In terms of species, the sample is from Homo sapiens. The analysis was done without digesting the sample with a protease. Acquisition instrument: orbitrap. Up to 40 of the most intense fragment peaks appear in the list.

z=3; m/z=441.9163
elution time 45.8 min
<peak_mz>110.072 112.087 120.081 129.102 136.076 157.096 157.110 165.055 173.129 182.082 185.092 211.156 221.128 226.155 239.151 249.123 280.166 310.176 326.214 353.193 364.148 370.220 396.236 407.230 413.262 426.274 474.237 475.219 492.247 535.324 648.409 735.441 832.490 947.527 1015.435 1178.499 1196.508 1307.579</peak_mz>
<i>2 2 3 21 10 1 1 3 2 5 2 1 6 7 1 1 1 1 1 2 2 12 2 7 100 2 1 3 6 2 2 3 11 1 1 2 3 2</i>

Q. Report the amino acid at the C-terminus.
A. Tyrosine, i.e. Y.

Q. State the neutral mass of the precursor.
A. 1322.727 Da. Working: subtract the proton mass 1.00728 from the m/z, then multiply by 3.

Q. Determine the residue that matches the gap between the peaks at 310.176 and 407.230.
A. The residue matching the gap of 97.054 is proline (P), residue mass 97.053.

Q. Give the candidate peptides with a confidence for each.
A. KTFDPSLKPKY
Posterior probability: 99%
Also possible: -

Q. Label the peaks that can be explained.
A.
m/z 120.081: F immonium
m/z 136.076: Y immonium
m/z 182.082: y1
m/z 310.176: y2
m/z 364.148: internal TFD
m/z 407.230: y3
m/z 426.274: internal PSLK
m/z 474.237: b4-18
m/z 475.219: b4-17
m/z 492.247: b4
m/z 535.324: y4
m/z 648.409: y5
m/z 735.441: y6
m/z 832.490: y7
m/z 947.527: y8

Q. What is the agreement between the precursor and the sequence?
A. Error in ppm: +2.7 (calculated m/z 441.9151).

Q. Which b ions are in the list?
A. b4.

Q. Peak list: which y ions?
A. y1, y2, y3, y4, y5, y6, y7 and y8.